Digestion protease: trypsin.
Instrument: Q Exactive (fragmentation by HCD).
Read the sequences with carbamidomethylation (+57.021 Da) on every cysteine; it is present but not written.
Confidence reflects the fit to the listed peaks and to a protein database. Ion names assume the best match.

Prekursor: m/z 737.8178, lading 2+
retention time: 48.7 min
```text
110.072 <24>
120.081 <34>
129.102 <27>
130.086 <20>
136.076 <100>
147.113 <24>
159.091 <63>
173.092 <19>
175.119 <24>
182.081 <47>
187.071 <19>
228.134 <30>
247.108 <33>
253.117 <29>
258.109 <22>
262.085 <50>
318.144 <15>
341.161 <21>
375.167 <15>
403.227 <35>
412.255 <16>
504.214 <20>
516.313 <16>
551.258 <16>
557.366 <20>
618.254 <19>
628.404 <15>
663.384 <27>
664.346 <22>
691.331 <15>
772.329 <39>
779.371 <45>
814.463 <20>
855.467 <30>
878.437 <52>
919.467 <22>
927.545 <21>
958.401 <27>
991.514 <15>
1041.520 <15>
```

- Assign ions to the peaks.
  imm Y	136.076
imm W	159.091
y1	182.081
y2	253.117
b2	262.085
internal PGW	341.161
b3	375.167
b4	504.214
b5	618.254
b7	772.329
b8	958.401

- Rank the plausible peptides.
  NM(+15.99)LENPGWYTAY (firm, 99%)

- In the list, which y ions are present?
  y1 and y2.

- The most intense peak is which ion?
  The peak at m/z 136.076 comes from imm Y, that is, the immonium ion of tyrosine.

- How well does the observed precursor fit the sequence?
  That is an error of -1.6 ppm, since the calculated m/z is 737.8190.